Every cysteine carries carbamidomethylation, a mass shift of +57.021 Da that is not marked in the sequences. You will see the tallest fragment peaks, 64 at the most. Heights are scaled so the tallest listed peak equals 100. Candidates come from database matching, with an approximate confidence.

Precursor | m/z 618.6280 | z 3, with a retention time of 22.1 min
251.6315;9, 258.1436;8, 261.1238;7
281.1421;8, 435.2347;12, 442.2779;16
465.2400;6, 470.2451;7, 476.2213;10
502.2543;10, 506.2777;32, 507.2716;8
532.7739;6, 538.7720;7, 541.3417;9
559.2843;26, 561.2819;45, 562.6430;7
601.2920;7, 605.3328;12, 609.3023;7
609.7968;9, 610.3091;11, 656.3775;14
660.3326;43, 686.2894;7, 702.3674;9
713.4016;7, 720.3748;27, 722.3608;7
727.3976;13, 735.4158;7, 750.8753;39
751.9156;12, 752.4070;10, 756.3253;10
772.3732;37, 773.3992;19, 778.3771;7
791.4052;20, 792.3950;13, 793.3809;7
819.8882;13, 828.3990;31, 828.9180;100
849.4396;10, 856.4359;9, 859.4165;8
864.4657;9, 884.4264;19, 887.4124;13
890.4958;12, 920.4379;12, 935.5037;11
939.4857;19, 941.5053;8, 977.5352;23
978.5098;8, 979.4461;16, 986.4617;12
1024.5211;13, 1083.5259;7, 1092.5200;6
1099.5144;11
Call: TSTGFGPGGATEADVALM(ox)R (fairly high, 90%)
Error: -0.2 ppm | Matched intensity: 19% | Backbone bonds with an ion: 7 of 18 | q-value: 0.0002 | Organism: Myxococcus xanthus | Precursor neutral mass: 1852.862 Da | Stretches of unproven order: T1-G9, A10-T11, L17-R19
What each peak is:
y3: 435.2347
b5-H2O: 476.2213
y9-H2O^2: 502.2543
y4: 506.2777
y5-CH4SO: 541.3417
y5: 605.3328
y6-H2O: 702.3674
y6: 720.3748
y7-H2O: 773.3992
y7: 791.4052
y8: 920.4379
y10: 1092.5200

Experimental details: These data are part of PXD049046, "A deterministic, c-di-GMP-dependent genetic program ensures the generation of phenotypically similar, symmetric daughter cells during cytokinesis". Sample source (organism): Myxococcus xanthus. The sample: material: cells; treatment: biotin 100 µM and cephalexin 35 µg/ml; time: 4 h; medium: 1% CTT liquid medium; extract: streptavidin enrichment of biotinylated proteins, on-bead tryptic digest. The protein sample was treated with trypsin for digestion. Fragmentation: HCD; instrument: Orbitrap Exploris 480.